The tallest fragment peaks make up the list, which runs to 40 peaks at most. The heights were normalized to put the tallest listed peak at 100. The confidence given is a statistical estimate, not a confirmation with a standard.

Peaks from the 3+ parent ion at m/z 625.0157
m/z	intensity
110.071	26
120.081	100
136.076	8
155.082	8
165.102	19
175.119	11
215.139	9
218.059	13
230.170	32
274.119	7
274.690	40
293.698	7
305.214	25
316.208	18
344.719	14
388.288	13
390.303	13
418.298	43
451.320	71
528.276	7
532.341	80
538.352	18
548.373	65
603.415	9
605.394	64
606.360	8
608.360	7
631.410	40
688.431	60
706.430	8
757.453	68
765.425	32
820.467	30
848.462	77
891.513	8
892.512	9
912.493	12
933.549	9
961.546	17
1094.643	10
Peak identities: 120.081 [F immonium] | 155.082 [internal-GP] | 218.059 [internal-GC[Carbamidomethyl]] | 274.690 [y2^2] | 305.214 [tag ion] | 390.303 [a1] | 418.298 [b1] | 451.320 [y1] | 532.341 [b2] | 548.373 [y2] | 603.415 [a3] | 605.394 [y3] | 631.410 [b3] | 688.431 [b4] | 765.425 [y4] | 820.467 [a5] | 848.462 [b5] | 912.493 [y5] | 933.549 [a6] | 961.546 [b6]
Best candidate: [TMTpro]-INVGC[Carbamidomethyl]IFC[Carbamidomethyl]GPK[TMTpro]
Estimated confidence: 99%
Precursor mass error: +0.3 ppm | Explained intensity: 72% | Protein match: HBS1-like protein (HBS1L, Q9Y450) | Taxon: Homo sapiens | Precursor neutral mass: 1872.025 Da | Residues the ladder does not order: none

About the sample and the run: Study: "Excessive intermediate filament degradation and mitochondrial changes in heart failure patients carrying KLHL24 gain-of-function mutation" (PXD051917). Source organism: Homo sapiens. The study asks how a gain-of-function mutation in the ubiquitin ligase adaptor KLHL24 causes heart failure. It compares patient-derived induced pluripotent stem cell cardiomyocytes carrying the mutation with gene-repaired isogenic controls by TMT proteomics, and patient left ventricle tissue with control tissue by label-free proteomics. Cleaved with trypsin. Instrument: Orbitrap Exploris 480; fragmentation: HCD.